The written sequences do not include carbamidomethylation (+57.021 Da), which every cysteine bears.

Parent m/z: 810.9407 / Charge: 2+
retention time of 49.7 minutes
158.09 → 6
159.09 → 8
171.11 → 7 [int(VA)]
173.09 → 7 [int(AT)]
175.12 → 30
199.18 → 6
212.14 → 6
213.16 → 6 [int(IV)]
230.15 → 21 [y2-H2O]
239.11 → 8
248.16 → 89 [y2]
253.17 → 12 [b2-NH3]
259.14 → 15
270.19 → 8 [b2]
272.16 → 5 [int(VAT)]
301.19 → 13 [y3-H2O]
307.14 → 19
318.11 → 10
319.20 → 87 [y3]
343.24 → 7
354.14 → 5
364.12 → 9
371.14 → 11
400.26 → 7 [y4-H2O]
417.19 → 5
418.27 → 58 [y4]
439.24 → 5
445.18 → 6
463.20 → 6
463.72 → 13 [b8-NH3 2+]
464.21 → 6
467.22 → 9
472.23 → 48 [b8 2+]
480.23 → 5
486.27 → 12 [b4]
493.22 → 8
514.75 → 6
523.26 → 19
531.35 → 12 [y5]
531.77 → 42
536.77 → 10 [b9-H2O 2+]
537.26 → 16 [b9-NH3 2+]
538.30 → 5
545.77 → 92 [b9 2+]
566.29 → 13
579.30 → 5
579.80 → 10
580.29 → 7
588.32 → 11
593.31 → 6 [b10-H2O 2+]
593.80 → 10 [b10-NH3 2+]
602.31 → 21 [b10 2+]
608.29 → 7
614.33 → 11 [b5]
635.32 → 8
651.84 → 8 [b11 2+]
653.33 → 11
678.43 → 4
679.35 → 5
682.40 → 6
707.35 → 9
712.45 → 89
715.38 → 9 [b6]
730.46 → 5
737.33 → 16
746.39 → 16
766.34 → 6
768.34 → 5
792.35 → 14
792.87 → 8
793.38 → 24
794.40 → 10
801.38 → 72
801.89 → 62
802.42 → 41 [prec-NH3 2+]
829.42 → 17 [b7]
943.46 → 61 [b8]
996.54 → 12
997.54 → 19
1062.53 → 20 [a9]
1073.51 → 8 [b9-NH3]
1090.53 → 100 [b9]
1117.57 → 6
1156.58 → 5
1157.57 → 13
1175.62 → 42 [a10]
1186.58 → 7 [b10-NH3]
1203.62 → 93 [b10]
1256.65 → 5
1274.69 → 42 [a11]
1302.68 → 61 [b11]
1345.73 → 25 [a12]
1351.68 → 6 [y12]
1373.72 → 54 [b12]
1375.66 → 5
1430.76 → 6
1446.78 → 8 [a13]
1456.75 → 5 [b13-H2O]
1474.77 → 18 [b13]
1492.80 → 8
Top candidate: IRSEQTNNFIVATK (high, 99%)
Mods: none | Calculated mass: 1619.8631 Da | Intensity explained: 61% | Bonds covered: 11 of 13 | Organism: Bombyx mori | Neutral mass: 1619.867 Da | Order not shown by the fragments: I1-R2, S3-E4

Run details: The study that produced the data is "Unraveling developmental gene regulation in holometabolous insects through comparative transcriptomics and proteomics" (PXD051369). The sample material stems from Bombyx mori. Sample conditions: material: whole animal; time: pupa, day 3 post-pupation; stage: pupa. Digestion: trypsin. The peptide ions were fragmented by HCD; the mass spectrometer was Orbitrap Exploris 480.